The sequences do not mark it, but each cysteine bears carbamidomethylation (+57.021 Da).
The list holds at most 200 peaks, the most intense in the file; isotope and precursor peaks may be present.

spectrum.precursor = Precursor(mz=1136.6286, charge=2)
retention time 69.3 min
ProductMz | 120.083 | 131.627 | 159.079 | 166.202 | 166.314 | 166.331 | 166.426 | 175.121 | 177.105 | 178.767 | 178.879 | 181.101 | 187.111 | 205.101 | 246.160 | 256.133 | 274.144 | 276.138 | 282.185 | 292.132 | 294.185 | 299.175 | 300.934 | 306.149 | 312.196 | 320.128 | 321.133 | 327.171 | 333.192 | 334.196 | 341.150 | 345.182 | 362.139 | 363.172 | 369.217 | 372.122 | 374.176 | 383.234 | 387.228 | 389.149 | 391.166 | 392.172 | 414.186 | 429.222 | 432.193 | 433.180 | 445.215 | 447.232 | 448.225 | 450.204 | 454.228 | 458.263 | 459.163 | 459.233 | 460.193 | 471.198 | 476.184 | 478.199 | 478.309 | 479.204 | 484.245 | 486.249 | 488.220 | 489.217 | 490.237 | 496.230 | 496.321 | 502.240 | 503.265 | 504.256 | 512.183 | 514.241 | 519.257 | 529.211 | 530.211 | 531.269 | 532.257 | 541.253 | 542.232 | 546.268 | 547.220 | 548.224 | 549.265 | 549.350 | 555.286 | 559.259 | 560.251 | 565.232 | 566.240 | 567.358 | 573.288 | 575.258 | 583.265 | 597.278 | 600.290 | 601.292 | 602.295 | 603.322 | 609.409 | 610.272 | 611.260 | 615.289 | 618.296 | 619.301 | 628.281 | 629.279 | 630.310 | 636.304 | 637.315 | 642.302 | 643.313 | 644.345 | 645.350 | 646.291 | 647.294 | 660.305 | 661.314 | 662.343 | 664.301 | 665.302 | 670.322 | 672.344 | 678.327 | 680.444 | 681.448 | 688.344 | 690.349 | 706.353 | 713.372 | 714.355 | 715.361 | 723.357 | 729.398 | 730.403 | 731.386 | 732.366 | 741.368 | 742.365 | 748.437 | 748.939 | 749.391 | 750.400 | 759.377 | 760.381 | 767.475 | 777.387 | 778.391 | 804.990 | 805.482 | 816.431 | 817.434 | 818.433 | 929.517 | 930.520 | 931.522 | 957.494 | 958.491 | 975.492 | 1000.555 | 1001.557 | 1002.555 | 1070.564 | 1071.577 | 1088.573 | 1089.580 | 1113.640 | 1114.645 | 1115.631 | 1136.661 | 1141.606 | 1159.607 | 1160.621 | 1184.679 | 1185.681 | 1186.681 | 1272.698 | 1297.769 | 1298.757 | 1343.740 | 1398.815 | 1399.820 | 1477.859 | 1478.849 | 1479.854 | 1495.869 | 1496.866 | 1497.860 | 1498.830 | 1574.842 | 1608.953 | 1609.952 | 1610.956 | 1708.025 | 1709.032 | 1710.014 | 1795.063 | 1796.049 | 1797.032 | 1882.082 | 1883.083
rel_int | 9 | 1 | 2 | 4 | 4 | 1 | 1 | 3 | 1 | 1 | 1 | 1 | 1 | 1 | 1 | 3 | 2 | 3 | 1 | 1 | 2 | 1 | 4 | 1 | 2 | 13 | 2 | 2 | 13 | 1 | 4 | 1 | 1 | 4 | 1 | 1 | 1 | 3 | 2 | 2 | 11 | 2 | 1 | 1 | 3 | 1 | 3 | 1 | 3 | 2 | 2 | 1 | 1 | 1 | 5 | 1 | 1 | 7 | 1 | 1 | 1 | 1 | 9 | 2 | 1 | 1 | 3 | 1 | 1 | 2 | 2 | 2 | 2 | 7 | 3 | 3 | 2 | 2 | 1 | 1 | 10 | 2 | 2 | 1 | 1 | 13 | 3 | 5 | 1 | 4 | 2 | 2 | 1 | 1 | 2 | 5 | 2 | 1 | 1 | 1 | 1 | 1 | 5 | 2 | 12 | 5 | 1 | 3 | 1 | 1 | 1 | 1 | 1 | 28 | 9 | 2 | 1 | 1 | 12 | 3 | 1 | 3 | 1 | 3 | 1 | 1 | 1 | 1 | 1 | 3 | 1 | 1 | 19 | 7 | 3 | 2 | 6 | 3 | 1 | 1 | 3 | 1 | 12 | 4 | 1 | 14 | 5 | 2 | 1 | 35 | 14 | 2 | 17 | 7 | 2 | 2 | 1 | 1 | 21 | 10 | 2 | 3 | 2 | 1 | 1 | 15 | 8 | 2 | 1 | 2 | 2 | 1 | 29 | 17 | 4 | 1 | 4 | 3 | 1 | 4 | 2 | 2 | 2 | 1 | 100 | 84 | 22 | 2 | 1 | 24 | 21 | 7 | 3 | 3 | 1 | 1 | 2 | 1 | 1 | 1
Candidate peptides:
1. DGFASSVLPTIALAISPLADSAR, probability 0.99
Mods: none
Chemical formula: C101H166N26O33
Calculated monoisotopic mass: 2271.2111 Da
Mass error: +13.9 ppm
Explained intensity: 77%
Annotation:
* 175.121 = y1
* 246.160 = y2
* 333.192 = y3
* 448.225 = y4
* 519.257 = y5
* 729.398 = y7
* 816.431 = y8
* 929.517 = y9
* 1000.555 = y10
* 1113.640 = y11
* 1184.679 = y12
* 1297.769 = y13
* 1398.815 = y14
* 1495.869 = y15
* 748.437 = y15²⁺
* 1608.953 = y16
* 1708.025 = y17
* 1795.063 = y18
* 1882.082 = y19
* 320.128 = b3
* 391.166 = b4
* 478.199 = b5
* 565.232 = b6
* 664.301 = b7
* 777.387 = b8
* 975.492 = b10
* 1088.573 = b11
* 1159.607 = b12
* 1272.698 = b13
* 1343.740 = b14
* 1477.859 = y15-H2O
* 1478.849 = y15-NH3
* 460.193 = b5-H2O
* 547.220 = b6-H2O
* 646.291 = b7-H2O
* 759.377 = b8-H2O
* 1070.564 = b11-H2O
* 1141.606 = b12-H2O
* 292.132 = a3
* 363.172 = a4
* 450.204 = a5
* 636.304 = a7
* 749.391 = a8
* 159.079 = internal AS
* 177.105 = internal GF-CO
* 187.111 = internal SV
* 205.101 = internal GF
* 256.133 = internal SSV-H2O
* 274.144 = internal SSV
* 276.138 = internal GFA
* 282.185 = internal PLA
* 294.185 = internal LPT-H2O
* 306.149 = internal FAS
* 312.196 = internal LPT
* 345.182 = internal ASSV
* 369.217 = internal AISP
* 383.234 = internal PTIA
* 387.228 = internal SSVL
* 484.245 = internal PLADS
* 496.321 = internal PTIAL
* 555.286 = internal PLADSA
* 567.358 = internal PTIALA
* 120.083 = imm(F)
* 321.133 = b3+i
* 334.196 = y3+i
* 392.172 = b4+i
* 479.204 = b5+i
* 548.224 = b6-H2O+i
* 566.240 = b6+i
* 647.294 = b7-H2O+i
* 665.302 = b7+i
* 730.403 = y7+i
* 748.939 = y15²⁺+i
* 750.400 = a8+i
* 760.381 = b8-H2O+i
* 778.391 = b8+i
* 817.434 = y8+i
* 818.433 = y8+2i
* 930.520 = y9+i
* 931.522 = y9+2i
* 1001.557 = y10+i
* 1002.555 = y10+2i
* 1071.577 = b11-H2O+i
* 1089.580 = b11+i
* 1114.645 = y11+i
* 1185.681 = y12+i
* 1186.681 = y12+2i
* 1399.820 = y14+i
* 1479.854 = y15-NH3+i
* 1496.866 = y15+i
* 1497.860 = y15+2i
* 1609.952 = y16+i
* 1610.956 = y16+2i
* 1709.032 = y17+i
* 1883.083 = y19+i

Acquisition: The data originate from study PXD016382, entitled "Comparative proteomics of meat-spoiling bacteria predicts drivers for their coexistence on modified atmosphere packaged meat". Sample conditions: material: bacterial cells; medium: meat simulation medium; time: exponential growth phase. Digestion of the proteins employed trypsin. Instrument = Q Exactive HF-X; fragmentation = HCD.